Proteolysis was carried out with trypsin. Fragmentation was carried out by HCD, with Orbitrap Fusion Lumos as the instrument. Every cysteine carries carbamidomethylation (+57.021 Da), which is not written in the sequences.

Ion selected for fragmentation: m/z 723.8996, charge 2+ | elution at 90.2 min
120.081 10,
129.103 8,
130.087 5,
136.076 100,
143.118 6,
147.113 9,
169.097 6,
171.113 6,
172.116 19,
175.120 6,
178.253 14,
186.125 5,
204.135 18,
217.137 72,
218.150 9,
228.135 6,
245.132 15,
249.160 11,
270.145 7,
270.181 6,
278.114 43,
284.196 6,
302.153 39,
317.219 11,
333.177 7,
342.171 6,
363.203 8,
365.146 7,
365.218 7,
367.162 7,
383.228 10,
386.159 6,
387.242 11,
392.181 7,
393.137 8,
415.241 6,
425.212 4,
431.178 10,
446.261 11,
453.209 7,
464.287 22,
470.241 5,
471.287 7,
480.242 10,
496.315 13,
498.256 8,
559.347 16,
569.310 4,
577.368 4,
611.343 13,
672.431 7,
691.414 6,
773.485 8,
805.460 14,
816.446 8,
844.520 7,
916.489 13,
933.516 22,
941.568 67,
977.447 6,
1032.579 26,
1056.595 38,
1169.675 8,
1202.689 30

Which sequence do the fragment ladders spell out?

With m/z 723.8996 and charge 2+, the precursor has a neutral mass of 1445.785 Da.

y ladder from the C-terminus, baseline water + proton = 19.018:
y1 147.113: +128.095 = K
y2 218.150: +71.037 = A
y3 333.177: +115.027 = D
y4 446.261: +113.084 = L/I
y5 559.347: +113.086 = L/I
y6 672.431: +113.084 = L/I
y7 773.485: +101.054 = T
y8 844.520: +71.035 = A
y9 941.568: +97.048 = P
y10 1056.595: +115.027 = D
y11 1169.675: +113.080 = L/I
Step from the last y ion to MH+: 277.12 = possibly N + Y

So far the sequence reads <277.12>LDPATLLLDAK, with masses in place of the unread parts. Leu and Ile weigh the same, so both are written L.

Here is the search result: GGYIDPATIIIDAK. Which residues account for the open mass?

277.12: GGY, 277.106 by calculation
The peptide's calculated mass is 1445.777 Da.

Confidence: 0.99
Identified fragments: 129.103 is y1-H2O, 130.087 is y1-NH3, 136.076 is immonium Y, 147.113 is y1, 218.150 is y2, 270.145 is internal-PAT, 278.114 is b3, 333.177 is y3, 383.228 is internal-PATI, 387.242 is y7++, 392.181 is internal-YID, 446.261 is y4, 471.287 is y9++, 496.315 is internal-PATII, 559.347 is y5, 672.431 is y6, 773.485 is y7, 844.520 is y8, 941.568 is y9, 1056.595 is y10, 1169.675 is y11